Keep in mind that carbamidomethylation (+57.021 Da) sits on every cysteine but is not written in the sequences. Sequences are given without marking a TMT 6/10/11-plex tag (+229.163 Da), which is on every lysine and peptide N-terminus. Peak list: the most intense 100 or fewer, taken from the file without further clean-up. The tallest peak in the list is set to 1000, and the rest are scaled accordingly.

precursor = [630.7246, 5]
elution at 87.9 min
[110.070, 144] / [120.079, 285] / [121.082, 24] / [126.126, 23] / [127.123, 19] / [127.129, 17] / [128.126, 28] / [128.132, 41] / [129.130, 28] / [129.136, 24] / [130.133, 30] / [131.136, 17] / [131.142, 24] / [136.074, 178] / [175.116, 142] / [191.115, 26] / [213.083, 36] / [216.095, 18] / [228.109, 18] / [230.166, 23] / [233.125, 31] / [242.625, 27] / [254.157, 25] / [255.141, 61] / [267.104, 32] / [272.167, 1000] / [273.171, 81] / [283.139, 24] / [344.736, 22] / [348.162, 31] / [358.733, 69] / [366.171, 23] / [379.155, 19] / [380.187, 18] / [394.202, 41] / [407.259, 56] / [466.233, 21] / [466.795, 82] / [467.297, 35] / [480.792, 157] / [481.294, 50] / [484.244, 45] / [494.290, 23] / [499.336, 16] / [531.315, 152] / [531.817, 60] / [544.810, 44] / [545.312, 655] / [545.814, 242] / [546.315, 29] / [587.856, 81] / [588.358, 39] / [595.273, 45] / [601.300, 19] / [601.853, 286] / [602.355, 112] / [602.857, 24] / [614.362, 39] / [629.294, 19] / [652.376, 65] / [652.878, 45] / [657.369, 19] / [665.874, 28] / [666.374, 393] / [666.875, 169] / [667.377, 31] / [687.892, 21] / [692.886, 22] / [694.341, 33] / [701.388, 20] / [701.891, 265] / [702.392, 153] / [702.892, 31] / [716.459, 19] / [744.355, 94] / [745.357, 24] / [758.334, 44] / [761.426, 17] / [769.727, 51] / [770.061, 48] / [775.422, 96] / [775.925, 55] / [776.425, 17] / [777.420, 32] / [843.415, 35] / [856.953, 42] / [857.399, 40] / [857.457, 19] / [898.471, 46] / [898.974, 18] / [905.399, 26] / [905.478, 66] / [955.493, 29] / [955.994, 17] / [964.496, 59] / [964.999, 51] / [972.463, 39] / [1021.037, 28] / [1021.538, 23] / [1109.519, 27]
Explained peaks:
ion	m/z
y2	272.17
b5++	545.31
b7++	666.37
b6++	601.85
imm(F)	120.08
b8++	701.89
b5++ isotope	545.81
imm(Y)	136.07
b7++ isotope	666.88
b4++	480.79
b8++ isotope	702.39
imm(H)	110.07
y1	175.12
b6++ isotope	602.36
b9++	775.42
y6	744.36
y2 isotope	273.17
b2++	358.73
y2-NH3	255.14
b12++	964.50
b3++	407.26
b9++ isotope	775.93
b15+++	769.73
b12++ isotope	965.00
b4++ isotope	481.29
b15+++ isotope	770.06
b11-H2O++	898.47
y4	484.24
b10++	856.95
tag reporter	128.13
y8	972.46
internal PD	213.08
y7	843.42
internal HE	267.10
b7++ 2nd isotope	667.38
b8++ 2nd isotope	702.89
internal HEV-H2O	348.16
tag reporter	130.13
b5++ 2nd isotope	546.32
b12-H2O++	955.49
tag reporter	129.13
b13++	1021.04
tag reporter	128.13
y4++	242.63
y9	1109.52
y2-H2O	254.16
y6 isotope	745.36
tag reporter	129.14
b6++ 2nd isotope	602.86
tag reporter	131.14
imm(F) isotope	121.08
b13++ isotope	1021.54
tag reporter	126.13
intact tag	230.17
internal HEV	366.17
b8-H2O++	692.89
y4-H2O	466.23
b7-H2O++	657.37
b10++ isotope	857.46
tag reporter	127.12
internal YTN	379.16
b2	716.46
internal LHE	380.19
internal TN	216.10
b11-H2O++ isotope	898.97
tag reporter	127.13
b9++ 2nd isotope	776.43
b12-H2O++ isotope	955.99
tag reporter	131.14
Candidates, best first:
1. KEPFELEAFYTNLHEVPYPDPR, 99%
Mass error: -13.0 ppm | Share of listed intensity explained: 83% | Bond coverage: 17 of 21 | Protein's organism: Mus musculus | Precursor neutral mass: 3148.587 Da

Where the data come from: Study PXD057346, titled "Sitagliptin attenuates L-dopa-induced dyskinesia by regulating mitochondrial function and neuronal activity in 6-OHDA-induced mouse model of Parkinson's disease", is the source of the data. Sample origin: Mus musculus. The sample: run type: fraction series; material: striatum; mixed conditions: vehicle + L-dopa and sitagliptin + L-dopa; fraction: fraction 03. The enzyme used for digestion was trypsin. Data were collected with HCD fragmentation on Orbitrap Exploris 240.